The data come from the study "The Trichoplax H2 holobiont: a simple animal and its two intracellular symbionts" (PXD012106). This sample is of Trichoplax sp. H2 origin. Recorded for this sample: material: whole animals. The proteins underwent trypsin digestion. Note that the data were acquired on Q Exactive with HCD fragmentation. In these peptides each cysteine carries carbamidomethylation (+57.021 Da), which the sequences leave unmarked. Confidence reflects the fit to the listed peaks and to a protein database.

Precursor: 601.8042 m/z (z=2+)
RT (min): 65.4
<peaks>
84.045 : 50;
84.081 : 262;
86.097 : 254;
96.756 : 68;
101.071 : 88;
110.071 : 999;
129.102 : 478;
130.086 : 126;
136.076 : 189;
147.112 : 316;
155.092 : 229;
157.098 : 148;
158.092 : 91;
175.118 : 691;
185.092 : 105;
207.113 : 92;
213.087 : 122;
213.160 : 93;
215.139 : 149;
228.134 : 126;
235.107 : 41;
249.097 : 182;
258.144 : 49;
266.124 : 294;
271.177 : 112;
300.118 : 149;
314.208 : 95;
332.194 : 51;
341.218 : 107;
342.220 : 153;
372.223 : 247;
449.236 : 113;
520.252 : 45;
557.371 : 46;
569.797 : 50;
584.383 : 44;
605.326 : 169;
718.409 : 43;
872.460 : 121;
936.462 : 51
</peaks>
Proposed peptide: SPDANLGVSNTK 99%
Calculated mass: 1201.5939 Da; Precursor mass error: -0.0 ppm; Cleavages seen: 6 of 11; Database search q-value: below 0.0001; Source protein: ATP-dependent (S)-NAD(P)H-hydrate dehydratase (TRIADDRAFT_25123, B3RYL7); Location: 191-202
Labelled peaks:
<peaks>
84.045 : 50 (?);
84.081 : 262 (K-NH3 immonium);
86.097 : 254 (L/I immonium);
96.756 : 68 (?);
101.071 : 88 (?);
110.071 : 999 (?);
129.102 : 478 (y1-H2O);
130.086 : 126 (y1-NH3);
136.076 : 189 (?);
147.112 : 316 (y1);
155.092 : 229 (?);
157.098 : 148 (a2);
158.092 : 91 (?);
175.118 : 691 (?);
185.092 : 105 (b2);
207.113 : 92 (?);
213.087 : 122 (?);
213.160 : 93 (?);
215.139 : 149 (?);
228.134 : 126 (?);
235.107 : 41 (?);
249.097 : 182 (?);
258.144 : 49 (?);
266.124 : 294 (?);
271.177 : 112 (?);
300.118 : 149 (b3);
314.208 : 95 (?);
332.194 : 51 (?);
341.218 : 107 (?);
342.220 : 153 (?);
372.223 : 247 (?);
449.236 : 113 (y4);
520.252 : 45 (?);
557.371 : 46 (?);
569.797 : 50 (?);
584.383 : 44 (?);
605.326 : 169 (y6);
718.409 : 43 (y7);
872.460 : 121 (?);
936.462 : 51 (?)
</peaks>